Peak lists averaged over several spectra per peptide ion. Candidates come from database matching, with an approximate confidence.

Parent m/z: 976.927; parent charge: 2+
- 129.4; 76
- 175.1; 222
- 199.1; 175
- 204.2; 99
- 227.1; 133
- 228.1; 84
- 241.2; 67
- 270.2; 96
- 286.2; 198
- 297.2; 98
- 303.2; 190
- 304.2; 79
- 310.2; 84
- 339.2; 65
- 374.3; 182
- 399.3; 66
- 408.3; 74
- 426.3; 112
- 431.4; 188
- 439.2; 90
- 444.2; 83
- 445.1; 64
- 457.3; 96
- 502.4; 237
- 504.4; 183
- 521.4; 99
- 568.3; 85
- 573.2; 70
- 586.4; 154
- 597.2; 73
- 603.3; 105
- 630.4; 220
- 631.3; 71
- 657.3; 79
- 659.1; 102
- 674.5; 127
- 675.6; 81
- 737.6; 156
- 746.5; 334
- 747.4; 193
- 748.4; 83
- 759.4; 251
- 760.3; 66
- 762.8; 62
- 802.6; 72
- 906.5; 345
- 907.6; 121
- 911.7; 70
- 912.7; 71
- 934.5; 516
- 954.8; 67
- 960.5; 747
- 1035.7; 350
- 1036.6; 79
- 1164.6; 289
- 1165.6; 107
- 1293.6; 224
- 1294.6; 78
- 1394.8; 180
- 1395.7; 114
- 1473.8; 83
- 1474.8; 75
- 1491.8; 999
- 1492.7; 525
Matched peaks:
175.1 y(1)
303.2 y(2)
431.4 y(3)
502.4 y(4)
630.4 y(5)
759.4 y(6)
906.5 y(7)
1035.7 y(8)
1164.6 y(9)
1293.6 y(10)
1394.8 y(11)
1491.8 y(12)
746.5 y(12)^2
286.2 y(2)-NH3
1473.8 y(12)-H2O
737.6 y(12)-H2O^2
444.2 b(5)-H2O
631.3 y(5) M+1
760.3 y(6) M+1
907.6 y(7) M+1
1036.6 y(8) M+1
1165.6 y(9) M+1
1294.6 y(10) M+1
1395.7 y(11) M+1
1492.7 y(12) M+1
Sequences that fit: {"ASSSEPTEEEFEQAQQR": "99%"}
Theoretical neutral mass: 1951.8395 Da

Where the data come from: Sample from Zea mays. Note that fragmentation was by HCD. Fragment masses are of low resolution, good to about 0.5 m/z.